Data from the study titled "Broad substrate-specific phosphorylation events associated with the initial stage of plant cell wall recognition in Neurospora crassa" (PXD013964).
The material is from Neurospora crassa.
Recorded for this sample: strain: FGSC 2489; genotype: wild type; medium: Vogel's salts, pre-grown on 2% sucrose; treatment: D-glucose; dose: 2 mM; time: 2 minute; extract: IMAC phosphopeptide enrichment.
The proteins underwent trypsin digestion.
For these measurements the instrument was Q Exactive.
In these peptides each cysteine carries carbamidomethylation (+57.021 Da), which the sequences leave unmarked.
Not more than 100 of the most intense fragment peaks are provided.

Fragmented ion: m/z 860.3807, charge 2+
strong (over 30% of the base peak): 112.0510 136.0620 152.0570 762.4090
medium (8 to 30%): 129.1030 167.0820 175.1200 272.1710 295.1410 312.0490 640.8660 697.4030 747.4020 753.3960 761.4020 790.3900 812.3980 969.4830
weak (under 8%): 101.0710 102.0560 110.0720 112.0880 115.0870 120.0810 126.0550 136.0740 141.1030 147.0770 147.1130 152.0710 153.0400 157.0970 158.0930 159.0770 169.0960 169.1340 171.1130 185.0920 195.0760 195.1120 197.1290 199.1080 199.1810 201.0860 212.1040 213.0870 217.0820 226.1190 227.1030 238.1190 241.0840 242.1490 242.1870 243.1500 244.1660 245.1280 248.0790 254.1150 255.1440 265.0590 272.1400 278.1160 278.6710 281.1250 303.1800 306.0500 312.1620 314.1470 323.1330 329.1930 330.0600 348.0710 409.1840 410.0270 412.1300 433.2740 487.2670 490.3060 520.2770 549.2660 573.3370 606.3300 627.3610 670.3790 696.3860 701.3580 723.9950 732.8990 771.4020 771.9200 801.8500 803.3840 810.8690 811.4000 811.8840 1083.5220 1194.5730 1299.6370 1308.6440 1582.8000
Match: FPS(ph)PQNPGNPSSTGPR
Assignment confidence: 75%
Other contenders: something else, probability 25%
Measured neutral mass: 1718.747 Da
Fragment assignments: 101.0710 is imm Q; 112.0880 is imm R-NH3; 120.0810 is imm F; 158.0930 is y1-NH3; 175.1200 is y1; 245.1280 is b2; 255.1440 is y2-NH3; 272.1710 is y2; 312.1620 is y3-NH3; 314.1470 is b3-H3PO4; 329.1930 is y3; 412.1300 is b3; 701.3580 is y7; 811.4000 is precursor-H3PO4 2+; 969.4830 is y10; 1083.5220 is y11; 1194.5730 is y12-NH3; 1308.6440 is y13